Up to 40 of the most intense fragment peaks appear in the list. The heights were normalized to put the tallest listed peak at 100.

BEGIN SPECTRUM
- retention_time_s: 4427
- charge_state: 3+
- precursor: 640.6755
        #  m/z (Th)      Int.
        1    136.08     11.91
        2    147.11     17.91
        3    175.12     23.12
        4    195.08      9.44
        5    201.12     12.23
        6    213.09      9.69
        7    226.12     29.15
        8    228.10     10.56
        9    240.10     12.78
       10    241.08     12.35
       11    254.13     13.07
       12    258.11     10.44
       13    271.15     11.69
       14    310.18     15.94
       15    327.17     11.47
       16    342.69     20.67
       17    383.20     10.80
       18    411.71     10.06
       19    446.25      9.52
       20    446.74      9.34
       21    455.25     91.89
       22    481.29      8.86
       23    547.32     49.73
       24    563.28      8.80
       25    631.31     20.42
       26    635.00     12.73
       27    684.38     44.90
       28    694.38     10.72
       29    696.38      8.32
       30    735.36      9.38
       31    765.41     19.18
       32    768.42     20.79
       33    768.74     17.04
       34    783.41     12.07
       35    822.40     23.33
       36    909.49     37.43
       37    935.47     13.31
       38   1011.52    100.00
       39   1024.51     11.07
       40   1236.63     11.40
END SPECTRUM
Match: NRPLSQSLDPQHSVVSR, probability 99%
Mods: none; Monoisotopic mass: 1918.9973 Da; Precursor mass error: +3.8 ppm; Matched intensity: 68%; Protein: Testis expressed gene 16 (Tex16, F6Z198); Residues: 796-812; Protein's organism: Mus musculus; Measured neutral mass: 1919.005 Da; Stretches of unproven order: N1-R2, P3-L4, S5-Q6, L8-D9, P10-Q11, S13-S16
Ion assignments: 175.12 is y1 | 201.12 is LS internal | 213.09 is DP internal | 226.12 is PQ internal | 254.13 is b2-NH3 | 271.15 is b2 | 342.69 is y6++ | 383.20 is b7-H2O++ | 446.25 is y8-H2O++ | 446.74 is y8-NH3++ | 455.25 is y8++ | 481.29 is b4 | 547.32 is y5 | 635.00 is precursor-NH3+++ | 684.38 is y6 | 696.38 is b6 | 765.41 is b7-H2O | 783.41 is b7 | 909.49 is y8 | 1011.52 is b9 | 1236.63 is b11

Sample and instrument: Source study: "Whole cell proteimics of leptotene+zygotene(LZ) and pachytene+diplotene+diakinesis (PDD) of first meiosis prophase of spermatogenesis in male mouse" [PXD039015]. The origin of the sample is Mus musculus. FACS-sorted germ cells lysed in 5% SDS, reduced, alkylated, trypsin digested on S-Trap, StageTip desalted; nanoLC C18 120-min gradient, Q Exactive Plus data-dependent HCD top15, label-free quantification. Proteins were proteolysed with trypsin. The measurements used Q Exactive Plus as the mass spectrometer and HCD for fragmentation.